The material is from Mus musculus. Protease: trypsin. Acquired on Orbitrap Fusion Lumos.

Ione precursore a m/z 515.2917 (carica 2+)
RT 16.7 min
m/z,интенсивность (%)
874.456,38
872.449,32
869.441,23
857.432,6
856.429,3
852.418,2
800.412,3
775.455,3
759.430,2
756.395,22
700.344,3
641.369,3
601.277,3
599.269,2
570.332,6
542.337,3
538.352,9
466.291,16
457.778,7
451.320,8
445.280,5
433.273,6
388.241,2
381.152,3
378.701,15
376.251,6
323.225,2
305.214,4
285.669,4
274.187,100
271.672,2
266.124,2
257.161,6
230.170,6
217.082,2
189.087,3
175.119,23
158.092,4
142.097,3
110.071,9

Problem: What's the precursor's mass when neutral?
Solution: 1028.569 Da, i.e. (m/z − 1.00728) × 2.

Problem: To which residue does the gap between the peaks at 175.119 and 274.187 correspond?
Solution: They sit 99.068 apart, and that matches valine (V) (residue mass 99.068).

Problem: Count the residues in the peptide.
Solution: Residues: 7.

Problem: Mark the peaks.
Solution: 175.119 (y1), 274.187 (y2), 376.251 (b1), 433.273 (b2), 570.332 (b3), 641.369 (b4), 756.395 (b5), 378.701 (b5(2+)), 158.092 (y1-NH3), 257.161 (y2-NH3), 542.337 (a3), 266.124 (internal GHA), 381.152 (internal GHAD), 110.071 (H immonium), 305.214 (intact tag)

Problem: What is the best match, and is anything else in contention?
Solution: (+304.21)-AGHADVR
Match confidence: firm
Runners-up: none

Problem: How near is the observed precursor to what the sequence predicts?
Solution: Since the calculated m/z is 515.2917, the error works out to +0.1 ppm.

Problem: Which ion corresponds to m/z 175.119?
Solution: m/z 175.119 corresponds to y1, i.e. the last residue (R), charge 1+.

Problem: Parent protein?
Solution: MMS19 nucleotide excision repair protein homolog (Mms19, Q9D071), residues 856 to 862.